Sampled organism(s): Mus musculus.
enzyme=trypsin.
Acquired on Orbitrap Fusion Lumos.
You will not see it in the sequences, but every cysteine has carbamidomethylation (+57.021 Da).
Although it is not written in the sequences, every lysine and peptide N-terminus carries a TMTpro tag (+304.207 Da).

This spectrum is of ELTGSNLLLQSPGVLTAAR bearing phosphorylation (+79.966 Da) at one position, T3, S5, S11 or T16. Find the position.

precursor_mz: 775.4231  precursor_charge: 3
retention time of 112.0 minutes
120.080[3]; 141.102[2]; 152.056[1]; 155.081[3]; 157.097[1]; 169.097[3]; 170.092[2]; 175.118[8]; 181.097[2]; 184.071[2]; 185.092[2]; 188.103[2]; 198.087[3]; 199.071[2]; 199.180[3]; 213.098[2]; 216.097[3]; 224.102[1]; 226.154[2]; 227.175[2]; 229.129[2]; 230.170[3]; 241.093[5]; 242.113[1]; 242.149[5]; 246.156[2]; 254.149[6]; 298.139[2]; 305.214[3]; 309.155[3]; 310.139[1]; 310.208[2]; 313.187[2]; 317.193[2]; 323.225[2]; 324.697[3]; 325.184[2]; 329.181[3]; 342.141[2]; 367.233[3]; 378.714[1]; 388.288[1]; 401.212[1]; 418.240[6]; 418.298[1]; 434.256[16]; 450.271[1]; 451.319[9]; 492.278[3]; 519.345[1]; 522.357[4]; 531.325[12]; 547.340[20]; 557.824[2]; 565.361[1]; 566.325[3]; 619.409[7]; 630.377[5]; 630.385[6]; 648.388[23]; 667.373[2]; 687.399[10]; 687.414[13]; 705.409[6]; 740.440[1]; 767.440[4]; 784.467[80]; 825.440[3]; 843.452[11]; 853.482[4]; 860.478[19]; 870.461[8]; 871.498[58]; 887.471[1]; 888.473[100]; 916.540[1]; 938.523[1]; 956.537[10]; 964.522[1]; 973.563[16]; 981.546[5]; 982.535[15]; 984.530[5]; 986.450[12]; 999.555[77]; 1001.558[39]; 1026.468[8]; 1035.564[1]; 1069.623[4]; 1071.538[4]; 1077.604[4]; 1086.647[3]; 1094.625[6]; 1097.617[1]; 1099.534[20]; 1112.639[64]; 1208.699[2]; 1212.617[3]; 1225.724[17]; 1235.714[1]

Answer: S5 (ELTGS[Phospho]NLLLQSPGVLTAAR). There is a fit between b(3) at 648.388 and b(4) at 705.409 and S5, and none between b(3) at 648.388 and b(4) at 705.409 and T3. Fits S5, not S11: y(9) at 871.498, y(10) at 999.555 and y(11) at 1112.639. The fragment evidence, y(8) at 784.467, y(10) at 999.555 and y(11) at 1112.639, agrees with S5 but not with T16.

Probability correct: 99%
Peak annotations: 888.47 (b(6)-H3PO4) | 784.47 (y(8)) | 999.56 (y(10)) | 1112.64 (y(11)) | 871.50 (y(9)) | 1001.56 (b(7)-H3PO4) | 648.39 (b(3)) | 547.34 (b(2)) | 1099.53 (b(7)) | 1225.72 (y(12)) | 434.26 (b(1)) | 982.54 (y(10)-NH3) | 687.41 (y(7)) | 986.45 (b(6)) | 531.33 (y(5)) | 687.40 (b(4)-H2O) | 175.12 (y(1)) | 254.15 (internal-PGV) | 418.24 (y(4)) | 705.41 (b(4)) | 1094.63 (y(11)-H2O) | 630.38 (b(3)-H2O) | 981.55 (y(10)-H2O) | 242.15 (internal-LQ) | 853.48 (y(9)-H2O) | 767.44 (y(8)-NH3) | 1071.54 (a(7)) | 155.08 (internal-PG) | 1212.62 (b(8)) | 305.21 (whole tag) | 216.10 (internal-QS) | 199.18 (internal-LL-CO) | 198.09 (internal-QS-H2O) | 329.18 (internal-LQS) | 367.23 (internal-PGVL) | 317.19 (y(3)) | 227.18 (internal-LL) | 246.16 (y(2)) | 229.13 (y(2)-NH3) | 1208.70 (y(12)-NH3) | 185.09 (internal-SP) | 188.10 (internal-QS-CO) | 224.10 (internal-SPG-H2O) | 157.10 (internal-GV) | 519.35 (a(2)) | 401.21 (y(4)-NH3) | 242.11 (internal-SPG)